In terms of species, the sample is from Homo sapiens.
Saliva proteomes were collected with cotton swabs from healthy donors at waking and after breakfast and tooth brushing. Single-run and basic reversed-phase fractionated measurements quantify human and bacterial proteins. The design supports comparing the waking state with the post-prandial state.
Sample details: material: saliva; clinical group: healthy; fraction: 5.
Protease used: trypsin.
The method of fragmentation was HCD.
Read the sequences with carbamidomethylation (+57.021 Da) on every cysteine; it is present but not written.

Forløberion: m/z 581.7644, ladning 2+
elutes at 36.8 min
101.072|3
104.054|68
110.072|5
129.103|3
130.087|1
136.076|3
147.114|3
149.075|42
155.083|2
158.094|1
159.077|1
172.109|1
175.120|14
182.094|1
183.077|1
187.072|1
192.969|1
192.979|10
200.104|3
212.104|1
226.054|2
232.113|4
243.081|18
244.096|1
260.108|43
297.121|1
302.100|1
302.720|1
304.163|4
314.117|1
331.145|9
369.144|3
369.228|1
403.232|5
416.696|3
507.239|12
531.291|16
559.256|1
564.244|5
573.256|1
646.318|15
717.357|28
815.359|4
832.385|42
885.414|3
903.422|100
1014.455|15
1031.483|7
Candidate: MQAN[Deamidated]ADQVER (99%)
Modifications: deamidation on N4
Mass error: +5.0 ppm
Bonds covered: 9 of 9
Protein's organism: Homo sapiens
Precursor neutral mass: 1161.514 Da
Stretches of unproven order: none
Ion assignments: 101.072 [Q immonium], 104.054 [M immonium], 158.094 [y1-NH3], 159.077 [int. AN[Deamidated]-CO], 172.109 [int. QA-CO], 175.120 [y1], 187.072 [int. AN[Deamidated]], 200.104 [int. QA], 232.113 [a2], 243.081 [b2-NH3], 244.096 [int. DQ], 260.108 [b2], 302.100 [int. N[Deamidated]AD], 304.163 [y2], 314.117 [b3-NH3], 331.145 [b3], 403.232 [y3], 416.696 [y7(2+)], 507.239 [y9-H2O(2+)], 531.291 [y4], 573.256 [p-NH3(2+)], 646.318 [y5], 717.357 [y6], 815.359 [y7-NH3], 832.385 [y7], 885.414 [y8-H2O], 903.422 [y8], 1014.455 [y9-NH3], 1031.483 [y9]